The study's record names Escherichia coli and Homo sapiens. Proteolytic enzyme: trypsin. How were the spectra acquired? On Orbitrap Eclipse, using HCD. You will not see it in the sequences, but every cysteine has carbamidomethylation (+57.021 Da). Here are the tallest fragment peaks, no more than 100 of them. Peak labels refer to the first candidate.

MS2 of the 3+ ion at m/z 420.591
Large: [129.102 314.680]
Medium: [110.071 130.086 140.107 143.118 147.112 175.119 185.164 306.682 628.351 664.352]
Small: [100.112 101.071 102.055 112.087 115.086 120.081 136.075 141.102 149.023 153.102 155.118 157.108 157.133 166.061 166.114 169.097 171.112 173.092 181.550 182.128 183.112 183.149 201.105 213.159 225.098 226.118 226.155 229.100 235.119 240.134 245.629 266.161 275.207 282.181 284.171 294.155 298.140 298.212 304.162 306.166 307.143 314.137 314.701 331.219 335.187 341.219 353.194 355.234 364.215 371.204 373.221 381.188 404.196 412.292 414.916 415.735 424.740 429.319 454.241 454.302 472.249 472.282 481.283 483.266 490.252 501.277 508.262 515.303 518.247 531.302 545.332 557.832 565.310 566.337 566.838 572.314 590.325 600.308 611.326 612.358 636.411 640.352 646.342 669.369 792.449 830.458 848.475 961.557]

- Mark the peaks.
  y1 +K 147.112, y2 +H 284.171, y3 +S 371.204, y4 +H 508.262, y6 +GV 664.352, y7 +K[Propionyl] 848.475, y7²⁺ 424.740, y8 +L 961.557, y8²⁺ 481.283, y10²⁺ +AV 566.337, b4 412.292, y1-H2O 129.102, y1-NH3 130.086, y2-H2O 266.161, y3-H2O 353.194, y4-H2O 490.252, y4-H2O²⁺ 245.629, y6-H2O 646.342, y7-H2O 830.458, y7-H2O²⁺ 415.735, b2-H2O 182.128, b2-NH3 183.112, b3-NH3 282.181, b3-H2O²⁺ 141.102, b6-NH3 636.411, parent-NH3³⁺ 414.916, internal GVH 294.155, internal K[Propionyl]GV 341.219, internal LK[Propionyl]G 355.234, internal GVHS 381.188, internal VLK[Propionyl]G 454.302, immonium H 110.071, y10²⁺ isotope 566.838

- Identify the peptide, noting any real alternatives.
  KAVLK[Propionyl]GVHSHK [fairly confident]

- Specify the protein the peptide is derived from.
  Large ribosomal subunit protein uL23 (RPL23A, P62750, Homo sapiens), residues 26 to 36.

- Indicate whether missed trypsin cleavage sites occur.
  The number of missed sites is 1: after K1.

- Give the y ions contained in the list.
  y1, y2, y3, y4, y6, y7, y8 and y10.